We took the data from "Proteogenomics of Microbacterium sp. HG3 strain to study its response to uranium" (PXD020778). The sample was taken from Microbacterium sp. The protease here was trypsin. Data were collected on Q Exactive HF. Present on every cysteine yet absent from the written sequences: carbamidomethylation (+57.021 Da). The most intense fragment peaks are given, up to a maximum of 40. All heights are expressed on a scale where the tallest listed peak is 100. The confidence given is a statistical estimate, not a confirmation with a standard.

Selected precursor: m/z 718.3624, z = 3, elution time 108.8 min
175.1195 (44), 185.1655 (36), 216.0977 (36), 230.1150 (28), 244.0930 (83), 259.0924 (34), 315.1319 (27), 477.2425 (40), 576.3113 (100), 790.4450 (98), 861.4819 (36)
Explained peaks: 175.1195 (y1) | 216.0977 (a2) | 230.1150 (internal-AAS) | 244.0930 (b2) | 259.0924 (internal-EE) | 315.1319 (b3) | 477.2425 (y4) | 576.3113 (y5) | 790.4450 (y7) | 861.4819 (y8)
Potential peptides: {"NEAASTFTLEEVATIVSQSR": "90%"}
Modifications: none; Calculated monoisotopic mass: 2152.0648 Da; Precursor mass error: +0.3 ppm; Intensity explained: 94%; Bond coverage: 7 of 19; Observed mass: 2152.065 Da